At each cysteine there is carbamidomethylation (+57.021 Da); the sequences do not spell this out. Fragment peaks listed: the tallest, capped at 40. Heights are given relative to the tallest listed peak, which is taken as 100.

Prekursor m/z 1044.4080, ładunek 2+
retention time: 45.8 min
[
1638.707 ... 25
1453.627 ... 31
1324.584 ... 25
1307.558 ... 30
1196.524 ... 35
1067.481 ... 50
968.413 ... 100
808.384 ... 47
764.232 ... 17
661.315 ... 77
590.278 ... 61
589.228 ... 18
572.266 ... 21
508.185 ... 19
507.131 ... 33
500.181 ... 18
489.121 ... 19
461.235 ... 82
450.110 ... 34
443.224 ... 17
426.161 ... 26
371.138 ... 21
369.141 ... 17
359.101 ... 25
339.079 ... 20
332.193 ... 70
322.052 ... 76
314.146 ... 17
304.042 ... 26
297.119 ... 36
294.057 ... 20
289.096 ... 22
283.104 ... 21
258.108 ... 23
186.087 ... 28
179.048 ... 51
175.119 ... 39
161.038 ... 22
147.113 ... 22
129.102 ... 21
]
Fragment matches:
147.113: y1 +K
332.193: y3 +GQ
461.235: y4 +E
590.278: y5 +E
661.315: y6 +A
808.384: y7 +F
968.413: y8 +C
1067.481: y9 +V
1196.524: y10 +E
1324.584: y11 +Q
1453.627: y12 +E
1638.707: y14 +GQ
450.110: b3 +CCQ(+0.98)
507.131: b4 +G
764.232: b6 +QE
129.102: y1-H2O
443.224: y4-H2O
572.266: y5-H2O
1307.558: y11-NH3
489.121: b4-H2O
186.087: int. GQ
258.108: int. QE
508.185: int. CFAE
Rank 1: CCQ(+0.98)GQEQEVCFAEEGQK - secure
Modified residues: deamidation on Q3; Theoretical neutral mass: 2086.8030 Da; Precursor error: -0.8 ppm; Backbone bonds with an ion: 13 of 16; Source protein: Alpha-fetoprotein (AFP, P02771); Position in protein: 582-598; Precursor neutral mass: 2086.801 Da; Stretches of unproven order: C1-Q3, G15-Q16

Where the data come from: The material is from Homo sapiens. Experimental condition: clinical group: histologically normal; time: fetal; material: brain; extract: basic reversed-phase peptide fractionation; method: basic reversed-phase fractionation, LTQ Orbitrap Elite; fraction: 18. The proteins underwent trypsin digestion. How were the ions fragmented? By HCD.